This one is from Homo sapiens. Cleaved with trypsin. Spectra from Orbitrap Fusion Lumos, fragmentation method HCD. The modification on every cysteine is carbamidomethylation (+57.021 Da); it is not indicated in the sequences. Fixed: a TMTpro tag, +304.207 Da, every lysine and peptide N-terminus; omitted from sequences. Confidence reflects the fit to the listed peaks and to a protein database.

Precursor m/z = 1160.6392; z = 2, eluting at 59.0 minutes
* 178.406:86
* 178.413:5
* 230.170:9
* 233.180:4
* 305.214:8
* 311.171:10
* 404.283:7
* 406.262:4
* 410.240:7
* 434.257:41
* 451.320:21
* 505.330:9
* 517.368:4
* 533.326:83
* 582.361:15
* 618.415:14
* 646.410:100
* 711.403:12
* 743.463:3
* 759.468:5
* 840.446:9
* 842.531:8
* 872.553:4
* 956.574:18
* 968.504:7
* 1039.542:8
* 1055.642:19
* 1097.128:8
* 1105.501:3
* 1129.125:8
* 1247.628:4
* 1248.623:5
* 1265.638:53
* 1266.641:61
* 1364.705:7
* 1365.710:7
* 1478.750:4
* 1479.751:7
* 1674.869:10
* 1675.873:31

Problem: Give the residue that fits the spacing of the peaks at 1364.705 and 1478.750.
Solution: Taking the difference yields 114.045, in agreement with asparagine (N), residue mass 114.043.

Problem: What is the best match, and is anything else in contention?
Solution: EVIPVNVPEAQEEMK
Confidence: 0.99
Lower-ranked matches: none in contention

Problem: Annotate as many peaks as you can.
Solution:
646.410: b3
533.326: b2
1266.641: y8 isotope
1265.638: y8
434.257: b1
451.320: y1
1055.642: b7
956.574: b6
582.361: y2
618.415: a3
711.403: y3
311.171: int PVN
1674.869: y12
505.330: a2
840.446: y4
1039.542: y6
842.531: b5
305.214: cleaved tag
968.504: y5
1365.710: y9 isotope
410.240: int PVNV
1364.705: y9
1479.751: y10 isotope
1248.623: y8-H2O isotope
1478.750: y10
406.262: a1
1247.628: y8-H2O
743.463: b4